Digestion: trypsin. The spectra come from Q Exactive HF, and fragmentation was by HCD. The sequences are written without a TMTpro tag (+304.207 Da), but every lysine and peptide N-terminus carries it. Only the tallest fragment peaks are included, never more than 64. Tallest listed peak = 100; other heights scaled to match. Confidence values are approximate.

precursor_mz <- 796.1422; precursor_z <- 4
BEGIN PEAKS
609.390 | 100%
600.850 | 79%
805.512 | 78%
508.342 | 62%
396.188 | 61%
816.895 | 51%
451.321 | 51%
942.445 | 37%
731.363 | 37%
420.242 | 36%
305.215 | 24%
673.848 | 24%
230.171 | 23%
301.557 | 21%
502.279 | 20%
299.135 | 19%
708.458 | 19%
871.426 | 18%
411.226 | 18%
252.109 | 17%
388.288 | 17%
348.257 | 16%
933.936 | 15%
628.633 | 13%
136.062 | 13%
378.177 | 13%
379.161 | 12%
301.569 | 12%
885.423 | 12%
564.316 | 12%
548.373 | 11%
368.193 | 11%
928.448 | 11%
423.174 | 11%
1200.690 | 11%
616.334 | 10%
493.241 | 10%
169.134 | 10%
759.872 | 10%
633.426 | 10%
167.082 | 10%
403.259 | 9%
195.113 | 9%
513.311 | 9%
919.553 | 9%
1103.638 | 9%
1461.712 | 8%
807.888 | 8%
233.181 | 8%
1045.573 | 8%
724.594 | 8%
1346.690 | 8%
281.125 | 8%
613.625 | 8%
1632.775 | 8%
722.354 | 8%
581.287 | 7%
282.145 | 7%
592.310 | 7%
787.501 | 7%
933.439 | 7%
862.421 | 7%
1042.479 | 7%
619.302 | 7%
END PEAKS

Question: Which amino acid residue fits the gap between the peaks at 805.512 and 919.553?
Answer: The difference is 114.041, which corresponds to asparagine (N), residue mass 114.043.

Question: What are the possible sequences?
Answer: DGSTRLS(+79.97)LDDDGNHNPPSNPVTGK - 85% / DGS(+79.97)TRLSLDDDGNHNPPSNPVTGK - 5%
The fragments leave the site open.

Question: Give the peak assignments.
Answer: 195.113: int. PP, 252.109: int. NH, 281.125: int. PSN-H2O, 282.145: int. PPS, 299.135: int. PSN, 305.215: tag ion, 396.188: int. NPPS, 403.259: y5^2+, 411.226: b5^2+, 420.242: b1, 423.174: int. GNHN, 451.321: y1, 493.241: int. PPSNP, 502.279: b7-H3PO4^2+, 508.342: y2, 592.310: int. PPSNPV, 600.850: y9^2+, 609.390: y3, 616.334: b9-H3PO4^2+, 673.848: b10-H3PO4^2+, 708.458: y4, 731.363: b11-H3PO4^2+, 759.872: b12-H3PO4^2+, 787.501: y5-H2O, 805.512: y5, 816.895: b13-H3PO4^2+, 885.423: b14-H3PO4^2+, 919.553: y6, 942.445: b15-H3PO4^2+, 1103.638: y8, 1200.690: y9, 1346.690: b10-H3PO4, 1461.712: b11-H3PO4, 1632.775: b13-H3PO4

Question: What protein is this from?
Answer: Bridge-like lipid transfer protein family member 3B (Bltp3b, A2RSJ4), residues 1014 to 1037.

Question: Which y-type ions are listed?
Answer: y1, y2, y3, y4, y5, y6, y8 and y9.

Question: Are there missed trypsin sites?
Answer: Uncut after R5; total 1.

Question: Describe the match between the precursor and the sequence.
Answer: Taking 796.1406 as the calculated m/z, the error equals +2.0 ppm.